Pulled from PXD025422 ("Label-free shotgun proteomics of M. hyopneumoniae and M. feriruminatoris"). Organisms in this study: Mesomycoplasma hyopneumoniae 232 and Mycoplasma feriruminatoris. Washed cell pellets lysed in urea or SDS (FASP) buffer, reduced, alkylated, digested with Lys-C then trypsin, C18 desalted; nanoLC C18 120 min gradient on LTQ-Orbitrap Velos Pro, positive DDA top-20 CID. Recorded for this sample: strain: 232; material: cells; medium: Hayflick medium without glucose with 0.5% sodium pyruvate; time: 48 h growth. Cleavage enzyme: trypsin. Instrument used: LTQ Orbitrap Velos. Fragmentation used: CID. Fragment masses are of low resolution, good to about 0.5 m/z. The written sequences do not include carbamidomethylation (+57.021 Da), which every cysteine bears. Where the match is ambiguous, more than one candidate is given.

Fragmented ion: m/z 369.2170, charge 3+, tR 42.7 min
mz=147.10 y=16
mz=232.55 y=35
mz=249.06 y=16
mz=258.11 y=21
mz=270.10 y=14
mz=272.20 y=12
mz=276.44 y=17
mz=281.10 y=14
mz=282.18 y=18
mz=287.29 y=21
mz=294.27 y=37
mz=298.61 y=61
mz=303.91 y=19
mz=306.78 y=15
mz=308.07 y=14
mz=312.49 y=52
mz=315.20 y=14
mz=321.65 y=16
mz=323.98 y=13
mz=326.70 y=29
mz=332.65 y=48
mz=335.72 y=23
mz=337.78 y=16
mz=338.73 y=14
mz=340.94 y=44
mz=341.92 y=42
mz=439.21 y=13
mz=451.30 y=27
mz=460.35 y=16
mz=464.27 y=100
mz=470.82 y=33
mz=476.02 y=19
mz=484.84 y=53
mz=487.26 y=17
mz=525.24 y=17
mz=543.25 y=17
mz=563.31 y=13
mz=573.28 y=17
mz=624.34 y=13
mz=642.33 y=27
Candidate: RTTPSVVAFK - 95%
Chemical formula: C50H84N14O14
Cleavages seen: 5 of 9
Observed mass: 1104.629 Da
Residues the ladder does not order: R1-T2, T3-S5, V7-A8
Peak assignments:
147.10  y1
294.27  y2
464.27  y4
563.31  y5
282.18  y5++
258.11  b2
543.25  b5
272.20  b5++
642.33  b6
321.65  b6++
439.21  b4-NH3
525.24  b5-H2O
624.34  b6-H2O